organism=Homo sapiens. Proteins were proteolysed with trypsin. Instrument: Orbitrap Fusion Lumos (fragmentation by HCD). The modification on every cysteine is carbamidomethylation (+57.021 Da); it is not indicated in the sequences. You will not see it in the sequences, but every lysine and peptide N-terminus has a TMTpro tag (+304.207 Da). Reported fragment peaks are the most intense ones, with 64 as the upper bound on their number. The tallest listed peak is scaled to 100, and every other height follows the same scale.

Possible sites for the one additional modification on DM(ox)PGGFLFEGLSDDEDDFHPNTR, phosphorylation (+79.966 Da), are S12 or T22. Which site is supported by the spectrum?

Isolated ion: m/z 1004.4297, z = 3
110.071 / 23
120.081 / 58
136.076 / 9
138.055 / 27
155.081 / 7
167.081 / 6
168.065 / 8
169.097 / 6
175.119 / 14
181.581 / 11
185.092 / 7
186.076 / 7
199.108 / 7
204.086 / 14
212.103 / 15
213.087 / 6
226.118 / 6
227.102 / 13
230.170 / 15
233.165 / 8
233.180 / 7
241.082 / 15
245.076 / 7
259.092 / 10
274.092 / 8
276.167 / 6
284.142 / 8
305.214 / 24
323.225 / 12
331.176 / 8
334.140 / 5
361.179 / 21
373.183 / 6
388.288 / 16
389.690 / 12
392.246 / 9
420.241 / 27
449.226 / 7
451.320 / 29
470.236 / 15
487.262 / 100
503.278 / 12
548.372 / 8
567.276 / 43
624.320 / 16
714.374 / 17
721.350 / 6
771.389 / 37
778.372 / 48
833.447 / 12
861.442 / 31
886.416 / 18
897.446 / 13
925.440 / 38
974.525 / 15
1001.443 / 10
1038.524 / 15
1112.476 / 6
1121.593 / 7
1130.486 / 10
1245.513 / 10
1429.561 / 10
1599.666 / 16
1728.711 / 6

y4 at 487.262, y6 at 771.389 and y7 at 886.416 will fit S12 but will not fit T22. Site assignment: S12 (DM(ox)PGGFLFEGLS(ph)DDEDDFHPNTR).

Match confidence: confident, 99%
Ions assigned: imm(H) = 110.071, imm(F) = 120.081, int. PG = 155.081, y1 = 175.119, int. PN = 212.103, int. DE = 245.076, y2 = 276.167, cleaved tag = 305.214, int. FEG = 334.140, y3-NH3 = 373.183, a1 = 392.246, b1 = 420.241, y4-NH3 = 470.236, y4 = 487.262, b2-CH4SO = 503.278, b2 = 567.276, y5 = 624.320, b5-CH4SO = 714.374, b4 = 721.350, y6 = 771.389, b5 = 778.372, b6-CH4SO = 861.442, y7 = 886.416, a6 = 897.446, b6 = 925.440, b7-CH4SO = 974.525, y8 = 1001.443, b7 = 1038.524, y9-H2O = 1112.476, b8-CH4SO = 1121.593, y9 = 1130.486, y10 = 1245.513, y12-H3PO4 = 1429.561, y14-H3PO4 = 1599.666, y15-H3PO4 = 1728.711